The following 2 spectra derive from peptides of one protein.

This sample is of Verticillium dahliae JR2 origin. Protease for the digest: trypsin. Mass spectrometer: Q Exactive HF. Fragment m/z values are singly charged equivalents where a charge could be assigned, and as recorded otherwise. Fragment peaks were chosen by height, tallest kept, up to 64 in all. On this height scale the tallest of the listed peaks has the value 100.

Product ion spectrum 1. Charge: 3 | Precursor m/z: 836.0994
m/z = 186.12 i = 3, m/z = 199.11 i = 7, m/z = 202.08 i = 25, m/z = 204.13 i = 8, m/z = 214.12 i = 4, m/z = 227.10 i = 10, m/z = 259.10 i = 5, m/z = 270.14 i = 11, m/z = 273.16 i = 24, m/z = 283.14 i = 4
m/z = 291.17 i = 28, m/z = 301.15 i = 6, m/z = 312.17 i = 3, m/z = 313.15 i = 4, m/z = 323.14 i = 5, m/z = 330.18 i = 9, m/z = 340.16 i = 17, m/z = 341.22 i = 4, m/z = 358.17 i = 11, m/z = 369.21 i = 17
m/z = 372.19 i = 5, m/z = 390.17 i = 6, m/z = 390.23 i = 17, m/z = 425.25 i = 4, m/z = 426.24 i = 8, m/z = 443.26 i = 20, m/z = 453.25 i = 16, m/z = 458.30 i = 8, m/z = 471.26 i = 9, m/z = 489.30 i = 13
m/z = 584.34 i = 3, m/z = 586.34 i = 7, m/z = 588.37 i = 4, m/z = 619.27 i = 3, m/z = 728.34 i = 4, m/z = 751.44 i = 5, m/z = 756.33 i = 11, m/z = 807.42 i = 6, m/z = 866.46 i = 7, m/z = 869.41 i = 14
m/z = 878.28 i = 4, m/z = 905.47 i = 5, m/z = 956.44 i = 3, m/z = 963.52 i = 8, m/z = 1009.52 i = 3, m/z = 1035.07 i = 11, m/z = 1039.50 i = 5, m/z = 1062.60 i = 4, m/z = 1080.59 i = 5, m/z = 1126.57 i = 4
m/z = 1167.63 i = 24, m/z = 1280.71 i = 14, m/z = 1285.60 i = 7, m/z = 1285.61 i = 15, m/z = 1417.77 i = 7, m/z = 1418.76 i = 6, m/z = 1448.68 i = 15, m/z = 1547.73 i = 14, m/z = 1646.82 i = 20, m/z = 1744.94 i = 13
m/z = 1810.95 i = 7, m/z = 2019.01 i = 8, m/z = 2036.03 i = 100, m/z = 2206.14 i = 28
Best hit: SGGVGLPEYTQHLSTIDYVVVSGK (secure, 99%)
Interpreted peaks:
y2: 204.13
y3: 291.17
y4: 390.23
y5: 489.30
y6: 588.37
y7: 751.44
y8: 866.46
y10: 1080.59
y11: 1167.63
y12: 1280.71
y13: 1417.77
y16^2+: 905.47
y18: 2036.03
y20: 2206.14
b3: 202.08
b4: 301.15
b5: 358.17
b6: 471.26
y2-18: 186.12
y3-18: 273.16
y18-17: 2019.01
b4-18: 283.14
b5-18: 340.16
b6-18: 453.25
a5: 330.18
a6: 443.26
int(PE-28): 199.11
int(GGV): 214.12
int(PE): 227.10
int(PEY): 390.17
int(PEYTQ): 619.27
int(PEYTQH): 756.33

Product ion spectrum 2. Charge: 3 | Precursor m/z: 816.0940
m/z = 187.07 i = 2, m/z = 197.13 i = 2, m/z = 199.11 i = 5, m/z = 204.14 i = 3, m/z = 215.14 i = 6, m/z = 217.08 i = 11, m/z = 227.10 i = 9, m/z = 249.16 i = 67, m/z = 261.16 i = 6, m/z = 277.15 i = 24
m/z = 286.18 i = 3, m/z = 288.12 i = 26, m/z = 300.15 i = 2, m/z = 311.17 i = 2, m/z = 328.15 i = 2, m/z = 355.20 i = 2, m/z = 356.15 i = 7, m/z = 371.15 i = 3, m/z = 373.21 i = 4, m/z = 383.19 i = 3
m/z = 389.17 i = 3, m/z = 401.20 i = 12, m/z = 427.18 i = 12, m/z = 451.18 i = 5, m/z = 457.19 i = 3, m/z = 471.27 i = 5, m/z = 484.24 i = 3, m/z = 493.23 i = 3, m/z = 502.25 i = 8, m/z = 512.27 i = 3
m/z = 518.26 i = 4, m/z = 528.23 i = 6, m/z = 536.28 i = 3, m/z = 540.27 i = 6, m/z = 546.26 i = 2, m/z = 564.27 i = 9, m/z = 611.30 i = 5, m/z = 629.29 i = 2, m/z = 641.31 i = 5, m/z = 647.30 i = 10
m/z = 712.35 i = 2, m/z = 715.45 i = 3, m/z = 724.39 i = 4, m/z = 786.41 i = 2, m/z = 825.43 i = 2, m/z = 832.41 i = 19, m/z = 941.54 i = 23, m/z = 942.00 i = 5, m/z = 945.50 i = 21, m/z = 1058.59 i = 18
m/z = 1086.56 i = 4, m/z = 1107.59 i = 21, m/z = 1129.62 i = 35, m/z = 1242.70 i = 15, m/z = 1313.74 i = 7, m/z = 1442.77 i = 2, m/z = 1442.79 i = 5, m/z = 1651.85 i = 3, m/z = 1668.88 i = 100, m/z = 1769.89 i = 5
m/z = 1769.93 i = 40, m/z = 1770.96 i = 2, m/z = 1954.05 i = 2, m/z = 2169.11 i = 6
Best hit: YITDAITPEEAIALLK(cam)EQEGGK (probable, 90%)
Interpreted peaks:
y2: 204.14
y3: 261.16
y5: 518.26
y6: 647.30
y7: 832.41
y8: 945.50
y9: 1058.59
y10: 1129.62
y11: 1242.70
y12: 1313.74
y13: 1442.79
y15: 1668.88
y16: 1769.93
y17^2+: 942.00
y18: 1954.05
b2: 277.15
b4: 493.23
b5: 564.27
y6-18: 629.29
y15-17: 1651.85
b5-18: 546.26
b19-17: 2169.11
a2: 249.16
a5: 536.28
int(DA): 187.07
int(IT-18): 197.13
int(TP): 199.11
int(IT): 215.14
int(TD): 217.08
int(PE): 227.10
int(AIT): 286.18
int(TDA): 288.12
int(DAI): 300.15
int(TPE): 328.15
int(PEE): 356.15
int(ITDA): 401.20
int(PEEA): 427.18
int(TPEE): 457.19
int(PEEAI): 540.27
int(PEEAIA): 611.30

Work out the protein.
Mandelate racemase/muconate lactonizing enzyme C-terminal domain-containing protein (BJF96_g3014, A0A2J8F7A9).

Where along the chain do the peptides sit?
YITDAITPEEAIALLKEQEGGK (153-174), SGGVGLPEYTQHLSTIDYVVVSGK (358-381).

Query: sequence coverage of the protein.
That is 46 of 451 residues, so 10%.